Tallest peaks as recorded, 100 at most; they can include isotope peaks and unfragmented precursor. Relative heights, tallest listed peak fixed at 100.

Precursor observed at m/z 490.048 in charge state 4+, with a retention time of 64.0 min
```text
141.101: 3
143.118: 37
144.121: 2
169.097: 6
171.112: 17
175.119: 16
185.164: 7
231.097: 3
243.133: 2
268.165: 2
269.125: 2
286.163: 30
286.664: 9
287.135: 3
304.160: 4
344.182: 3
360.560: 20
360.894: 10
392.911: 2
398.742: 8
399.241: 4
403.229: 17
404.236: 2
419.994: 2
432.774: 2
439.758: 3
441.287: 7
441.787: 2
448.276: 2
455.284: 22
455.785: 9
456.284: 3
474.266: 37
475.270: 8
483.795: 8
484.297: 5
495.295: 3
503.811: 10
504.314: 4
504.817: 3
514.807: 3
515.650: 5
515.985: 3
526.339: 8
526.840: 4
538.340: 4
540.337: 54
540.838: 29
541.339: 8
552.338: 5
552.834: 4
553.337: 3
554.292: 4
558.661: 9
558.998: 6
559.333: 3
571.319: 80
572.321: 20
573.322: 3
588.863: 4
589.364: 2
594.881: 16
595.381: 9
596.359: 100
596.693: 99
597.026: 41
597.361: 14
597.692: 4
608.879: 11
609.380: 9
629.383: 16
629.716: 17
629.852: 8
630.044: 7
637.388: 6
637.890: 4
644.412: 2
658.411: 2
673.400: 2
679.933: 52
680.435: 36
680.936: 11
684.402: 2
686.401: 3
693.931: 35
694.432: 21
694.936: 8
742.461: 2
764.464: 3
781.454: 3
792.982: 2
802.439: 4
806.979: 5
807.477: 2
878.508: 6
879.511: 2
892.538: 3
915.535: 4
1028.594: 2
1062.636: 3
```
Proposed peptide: AVLEQLRRLPPLPAVER
Chance of being right: 99%
Formula: C88H153N27O23 | Matched intensity: 73% | Cleavages seen: 13 of 16 | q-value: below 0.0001 | Source protein: Double-stranded RNA-binding protein Staufen homolog 1 (Stau1, Q9Z108) | Species: Mus musculus | Neutral mass: 1956.163 Da | Residues whose order the peaks leave open: Q5-R8
Marked peaks: int PA-CO at 141.101, a(2)+ at 143.118, a(2)+ M+1 at 144.121, int PA at 169.097, b(2)+ at 171.112, y(1)+ at 175.119, int LE at 243.133, int PAV at 268.165, y(5)++ at 286.163, y(5)++ M+1 at 286.664, y(2)-NH3+ at 287.135, y(2)+ at 304.160, b(9)+++ at 360.560, b(9)+++ M+1 at 360.894, b(10)+++ at 392.911, y(3)+ at 403.229, y(3)+ M+1 at 404.236, y(8)++ at 439.758, y(4)+ at 474.266, y(4)+ M+1 at 475.270, b(8)++ at 483.795, b(8)++ M+1 at 484.297, y(13)+++ at 515.650, y(13)+++ M+1 at 515.985, b(9)++ at 540.337, b(9)++ M+1 at 540.838, b(9)++ M+2 at 541.339, y(5)-NH3+ at 554.292, y(14)+++ at 558.661, y(14)+++ M+1 at 558.998, y(14)+++ M+2 at 559.333, y(5)+ at 571.319, y(5)+ M+1 at 572.321, y(5)+ M+2 at 573.322, b(10)++ at 588.863, b(10)++ M+1 at 589.364, y(15)+++ at 596.359, y(15)+++ M+1 at 596.693, y(15)+++ M+2 at 597.026, y(15)+++ M+3 at 597.361, y(16)+++ at 629.383, y(16)+++ M+1 at 629.716, b(11)++ at 637.388, b(11)++ M+1 at 637.890, y(6)+ at 684.402, b(12)++ at 693.931, b(12)++ M+1 at 694.432, b(12)++ M+2 at 694.936, b(13)++ at 742.461, y(13)-NH3++ at 764.464, y(7)+ at 781.454, y(8)+ at 878.508, y(8)+ M+1 at 879.511, b(9)-NH3+ at 1062.636

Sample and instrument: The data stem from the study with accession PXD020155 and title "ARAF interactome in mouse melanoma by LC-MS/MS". Taxon: Mus musculus. Proteins were digested with trypsin. The fragmentation method was HCD, and the measurements were made on Q Exactive HF-X.